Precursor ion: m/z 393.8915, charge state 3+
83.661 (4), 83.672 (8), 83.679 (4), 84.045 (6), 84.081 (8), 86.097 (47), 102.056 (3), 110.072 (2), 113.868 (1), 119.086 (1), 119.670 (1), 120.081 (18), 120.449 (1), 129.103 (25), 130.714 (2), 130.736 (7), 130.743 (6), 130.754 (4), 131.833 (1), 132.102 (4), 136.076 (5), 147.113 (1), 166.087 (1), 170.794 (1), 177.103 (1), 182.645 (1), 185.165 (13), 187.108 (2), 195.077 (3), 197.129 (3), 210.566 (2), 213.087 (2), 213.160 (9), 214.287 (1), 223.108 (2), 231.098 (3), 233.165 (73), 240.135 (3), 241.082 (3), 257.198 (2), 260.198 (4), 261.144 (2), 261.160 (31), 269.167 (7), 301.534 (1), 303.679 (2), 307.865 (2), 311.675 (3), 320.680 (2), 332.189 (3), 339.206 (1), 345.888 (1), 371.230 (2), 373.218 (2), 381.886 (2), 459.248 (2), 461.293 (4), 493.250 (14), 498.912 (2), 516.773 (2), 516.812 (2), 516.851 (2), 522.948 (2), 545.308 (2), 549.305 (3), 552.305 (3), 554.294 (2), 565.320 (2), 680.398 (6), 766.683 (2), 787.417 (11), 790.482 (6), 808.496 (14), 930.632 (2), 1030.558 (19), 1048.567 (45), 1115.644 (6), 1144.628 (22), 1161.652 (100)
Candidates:
* EEIKKYEKL 99%
Calculated monoisotopic mass: 1178.6547 Da | Intensity explained: 31% | Cleavages seen: 6 of 8 | Source protein: Beta-adrenergic receptor kinase 1 (GRK2, P25098) | Precursor neutral mass: 1178.653 Da
Explained peaks: y1 (132.102), y2 (260.198), y4 (552.305), y5 (680.398), y6 (808.496), y7++ (461.293), y7+++ (307.865), b8 (1048.567), y3-H2O (371.230), y5-NH3++ (332.189), y6-H2O (790.482), y8-H2O++ (516.812), b2-H2O (241.082), b8-H2O (1030.558), a1 (102.056), a2 (231.098), int KKYE (549.305), Imm-E-H2O (84.045), Imm-K-NH3 (84.081), Imm-L/I (86.097), Imm-Y (136.076)

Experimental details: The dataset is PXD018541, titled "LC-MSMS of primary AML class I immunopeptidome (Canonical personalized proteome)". Sample origin: Homo sapiens. Sample details: material: xenograft tumor from NSG mouse; clinical group: acute myeloid leukemia; extract: MHC class I peptides. Was there a digestion step? No, the peptides were measured without protease treatment. Note that the instrument was Q Exactive HF.